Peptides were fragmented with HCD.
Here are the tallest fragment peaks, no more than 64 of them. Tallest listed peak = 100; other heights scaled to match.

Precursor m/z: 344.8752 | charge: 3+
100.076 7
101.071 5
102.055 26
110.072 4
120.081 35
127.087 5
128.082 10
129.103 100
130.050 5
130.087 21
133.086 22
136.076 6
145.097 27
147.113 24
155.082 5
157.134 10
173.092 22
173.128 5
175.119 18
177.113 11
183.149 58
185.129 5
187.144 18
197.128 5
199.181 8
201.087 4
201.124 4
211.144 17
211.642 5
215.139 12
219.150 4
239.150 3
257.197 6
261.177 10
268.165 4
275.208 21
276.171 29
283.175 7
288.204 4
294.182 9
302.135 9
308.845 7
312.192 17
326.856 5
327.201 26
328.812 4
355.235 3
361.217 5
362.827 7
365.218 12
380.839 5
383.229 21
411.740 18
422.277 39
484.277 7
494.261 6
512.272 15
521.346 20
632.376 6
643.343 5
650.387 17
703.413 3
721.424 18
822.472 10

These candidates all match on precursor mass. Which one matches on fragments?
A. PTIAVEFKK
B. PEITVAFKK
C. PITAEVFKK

Choice C (PITAEVFKK). b and y ions matched: 9 for A, 4 for B and 15 for C.

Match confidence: 99%
Ions assigned:
* 147.113 = y1 +K
* 275.208 = y2 +K
* 422.277 = y3 +F
* 211.642 = y3^2
* 521.346 = y4 +V
* 261.177 = y4^2
* 650.387 = y5 +E
* 721.424 = y6 +A
* 361.217 = y6^2
* 822.472 = y7 +T
* 411.740 = y7^2
* 211.144 = b2 +PI
* 312.192 = b3 +T
* 383.229 = b4 +A
* 512.272 = b5 +E
* 129.103 = y1-H2O
* 130.087 = y1-NH3
* 257.197 = y2-H2O
* 632.376 = y5-H2O
* 703.413 = y6-H2O
* 294.182 = b3-H2O
* 365.218 = b4-H2O
* 494.261 = b5-H2O
* 183.149 = a2
* 355.235 = a4
* 484.277 = a5
* 145.097 = internal TA-CO
* 155.082 = internal TA-H2O
* 173.092 = internal TA
* 187.144 = internal IT-CO
* 197.128 = internal IT-H2O
* 201.087 = internal AE
* 215.139 = internal IT
* 276.171 = internal FK
* 302.135 = internal TAE
* 102.055 = imm. E
* 120.081 = imm. F